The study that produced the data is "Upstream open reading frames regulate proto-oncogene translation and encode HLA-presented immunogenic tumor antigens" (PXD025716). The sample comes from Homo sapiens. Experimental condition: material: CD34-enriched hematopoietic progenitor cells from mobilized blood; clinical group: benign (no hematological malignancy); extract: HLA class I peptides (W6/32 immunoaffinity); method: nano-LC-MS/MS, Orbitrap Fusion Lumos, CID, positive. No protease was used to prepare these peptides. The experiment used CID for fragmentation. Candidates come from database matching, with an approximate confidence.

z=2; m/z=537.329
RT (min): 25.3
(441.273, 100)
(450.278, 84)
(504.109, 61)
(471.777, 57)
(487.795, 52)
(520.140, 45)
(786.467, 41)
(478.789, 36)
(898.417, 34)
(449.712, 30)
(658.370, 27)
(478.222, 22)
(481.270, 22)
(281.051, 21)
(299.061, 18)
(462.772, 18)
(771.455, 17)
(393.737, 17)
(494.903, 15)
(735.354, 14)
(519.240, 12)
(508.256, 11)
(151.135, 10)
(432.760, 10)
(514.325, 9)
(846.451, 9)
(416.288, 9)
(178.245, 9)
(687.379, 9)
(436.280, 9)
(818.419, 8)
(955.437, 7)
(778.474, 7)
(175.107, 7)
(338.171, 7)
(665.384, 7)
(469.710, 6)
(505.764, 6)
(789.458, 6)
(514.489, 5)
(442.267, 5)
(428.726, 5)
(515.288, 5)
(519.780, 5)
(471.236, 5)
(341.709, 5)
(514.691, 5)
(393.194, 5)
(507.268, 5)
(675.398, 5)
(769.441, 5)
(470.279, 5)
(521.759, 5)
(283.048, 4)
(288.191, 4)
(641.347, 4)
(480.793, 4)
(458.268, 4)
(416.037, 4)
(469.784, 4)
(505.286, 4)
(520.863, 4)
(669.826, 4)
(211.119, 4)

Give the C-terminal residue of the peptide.
V = valine.

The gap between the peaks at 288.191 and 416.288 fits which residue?
The interval measures 128.097 and matches lysine (K), residue mass 128.095.

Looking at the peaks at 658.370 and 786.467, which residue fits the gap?
Delta = 128.097; match: lysine (K) (residue mass 128.095).

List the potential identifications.
1. KRMLEKLGV	0.99

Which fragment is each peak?
b7-18^2+ 441.273
b7^2+ 450.278
b6 786.467
b8^2+ 478.789
b5 658.370
b6^2+ 393.737
y4 416.288
y2 175.107
y7 789.458
b6-17 769.441
b8-17^2+ 470.279
y3 288.191
b5-17 641.347
b8-18^2+ 469.784

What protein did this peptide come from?
Allograft inflammatory factor 1 (AIF1, P55008), residues 71 to 79.